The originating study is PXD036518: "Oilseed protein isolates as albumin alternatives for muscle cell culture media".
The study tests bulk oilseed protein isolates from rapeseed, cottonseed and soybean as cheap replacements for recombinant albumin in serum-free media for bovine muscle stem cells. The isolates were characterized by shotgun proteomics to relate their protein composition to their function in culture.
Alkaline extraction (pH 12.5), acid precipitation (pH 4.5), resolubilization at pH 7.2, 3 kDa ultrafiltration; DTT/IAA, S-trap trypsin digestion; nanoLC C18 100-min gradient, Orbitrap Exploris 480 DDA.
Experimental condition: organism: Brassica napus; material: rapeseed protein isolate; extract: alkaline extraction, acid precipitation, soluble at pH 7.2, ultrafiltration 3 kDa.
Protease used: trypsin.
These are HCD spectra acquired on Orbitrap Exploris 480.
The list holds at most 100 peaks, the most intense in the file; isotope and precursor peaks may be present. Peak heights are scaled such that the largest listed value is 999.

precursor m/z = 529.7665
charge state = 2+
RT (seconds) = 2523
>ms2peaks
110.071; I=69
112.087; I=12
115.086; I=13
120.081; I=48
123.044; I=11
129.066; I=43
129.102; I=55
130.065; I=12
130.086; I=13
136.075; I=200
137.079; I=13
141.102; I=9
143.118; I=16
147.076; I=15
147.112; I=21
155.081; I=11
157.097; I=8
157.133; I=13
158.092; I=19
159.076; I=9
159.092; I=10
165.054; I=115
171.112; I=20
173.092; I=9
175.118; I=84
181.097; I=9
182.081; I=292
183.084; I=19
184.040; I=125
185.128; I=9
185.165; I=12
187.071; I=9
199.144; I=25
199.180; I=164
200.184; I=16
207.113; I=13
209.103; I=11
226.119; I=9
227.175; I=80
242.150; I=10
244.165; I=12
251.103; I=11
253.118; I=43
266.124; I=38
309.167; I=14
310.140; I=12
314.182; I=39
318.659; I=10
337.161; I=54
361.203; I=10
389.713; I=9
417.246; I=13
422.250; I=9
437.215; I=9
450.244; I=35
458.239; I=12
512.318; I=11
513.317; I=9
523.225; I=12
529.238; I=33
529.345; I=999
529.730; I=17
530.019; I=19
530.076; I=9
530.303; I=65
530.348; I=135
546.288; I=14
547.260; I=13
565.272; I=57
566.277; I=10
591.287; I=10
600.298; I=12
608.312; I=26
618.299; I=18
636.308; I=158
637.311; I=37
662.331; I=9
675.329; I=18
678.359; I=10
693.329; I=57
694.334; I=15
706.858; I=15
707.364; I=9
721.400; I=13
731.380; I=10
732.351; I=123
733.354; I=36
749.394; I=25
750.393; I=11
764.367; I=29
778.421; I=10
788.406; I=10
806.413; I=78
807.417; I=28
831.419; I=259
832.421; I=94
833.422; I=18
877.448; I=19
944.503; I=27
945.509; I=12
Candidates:
1) AGHAIDAIGAY, probability 99%
Elemental formula: C47H71N13O15
Calculated mass: 1057.5193 Da
Precursor mass error: -0.8 ppm
Matched intensity: 30%
Precursor neutral mass: 1057.518 Da
Termini: one end was not made by the enzyme
Order taken from the database: A1-G2
Peaks accounted for:
ion	m/z
y1	182.081
y2	253.118
y3	310.140
b2	129.066
b3	266.124
b4	337.161
b5	450.244
b6	565.272
b7	636.308
b7++	318.659
b8	749.394
b9	806.413
b10	877.448
b6-H2O	547.260
b7-H2O	618.299
b8-H2O	731.380
b9-H2O	788.406
a4	309.167
a5	422.250
a7	608.312
a8	721.400
a9	778.421
internal AIG	242.150
internal HAID	437.215
imm. H	110.071
imm. Y	136.075
imm. Y isotope	137.079
y1 isotope	183.084
b6 isotope	566.277
b7 isotope	637.311
b8 isotope	750.393
b9 isotope	807.417